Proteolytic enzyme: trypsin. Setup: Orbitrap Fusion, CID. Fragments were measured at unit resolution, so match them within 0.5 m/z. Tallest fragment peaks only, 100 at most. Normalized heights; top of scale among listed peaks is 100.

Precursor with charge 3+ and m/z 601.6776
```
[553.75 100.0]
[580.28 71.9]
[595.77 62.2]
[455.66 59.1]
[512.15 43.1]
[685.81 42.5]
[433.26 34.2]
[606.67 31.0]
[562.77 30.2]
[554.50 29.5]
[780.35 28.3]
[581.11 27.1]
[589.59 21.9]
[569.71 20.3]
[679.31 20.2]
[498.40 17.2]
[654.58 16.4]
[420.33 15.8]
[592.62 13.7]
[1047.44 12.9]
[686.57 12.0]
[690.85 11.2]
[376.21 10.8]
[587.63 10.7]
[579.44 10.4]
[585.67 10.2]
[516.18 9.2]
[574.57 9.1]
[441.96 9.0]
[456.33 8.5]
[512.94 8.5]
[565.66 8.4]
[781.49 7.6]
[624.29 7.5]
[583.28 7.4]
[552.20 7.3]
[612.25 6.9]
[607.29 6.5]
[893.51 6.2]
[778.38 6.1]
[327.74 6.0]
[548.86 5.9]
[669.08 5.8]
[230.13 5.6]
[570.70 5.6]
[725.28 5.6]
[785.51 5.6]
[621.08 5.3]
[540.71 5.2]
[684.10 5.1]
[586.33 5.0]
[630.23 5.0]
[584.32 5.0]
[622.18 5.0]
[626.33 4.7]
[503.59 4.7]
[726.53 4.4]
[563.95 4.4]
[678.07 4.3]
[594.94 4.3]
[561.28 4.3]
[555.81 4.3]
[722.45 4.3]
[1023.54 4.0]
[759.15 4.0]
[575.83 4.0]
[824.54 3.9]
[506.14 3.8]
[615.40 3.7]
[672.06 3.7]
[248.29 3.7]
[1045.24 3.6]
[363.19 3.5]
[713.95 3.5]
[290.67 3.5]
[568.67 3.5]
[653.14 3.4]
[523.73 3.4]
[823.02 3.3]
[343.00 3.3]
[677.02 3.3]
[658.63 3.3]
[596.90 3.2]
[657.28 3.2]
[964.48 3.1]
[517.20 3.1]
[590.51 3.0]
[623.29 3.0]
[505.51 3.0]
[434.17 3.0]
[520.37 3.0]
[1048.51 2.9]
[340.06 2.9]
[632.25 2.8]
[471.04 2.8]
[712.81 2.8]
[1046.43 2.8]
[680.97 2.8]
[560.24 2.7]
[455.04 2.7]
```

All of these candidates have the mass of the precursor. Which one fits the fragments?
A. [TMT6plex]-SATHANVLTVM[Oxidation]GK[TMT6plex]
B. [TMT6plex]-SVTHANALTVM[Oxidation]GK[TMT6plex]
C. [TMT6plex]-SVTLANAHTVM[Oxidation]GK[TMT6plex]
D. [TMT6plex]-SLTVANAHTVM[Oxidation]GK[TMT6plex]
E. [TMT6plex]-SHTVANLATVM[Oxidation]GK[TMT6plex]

Final answer: B, [TMT6plex]-SVTHANALTVM[Oxidation]GK[TMT6plex]. Per candidate, the matched b and y ions number 18 for A, 23 for B, 17 for C, 16 for D and 20 for E.

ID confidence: very high, 99%
Peak identities: 376.21 is y1 | 433.26 is y2 | 580.28 is y3 | 679.31 is y4 | 780.35 is y5 | 893.51 is y6 | 964.48 is y7 | 725.28 is b5 | 420.33 is b6(2+) | 455.66 is b7(2+) | 1023.54 is b8 | 512.15 is b8(2+) | 562.77 is b9(2+) | 612.25 is b10(2+) | 685.81 is b11(2+) | 553.75 is b9-H2O(2+) | 595.77 is prec-H2O(3+) | 434.17 is y2 13C | 581.11 is y3 13C | 781.49 is y5 13C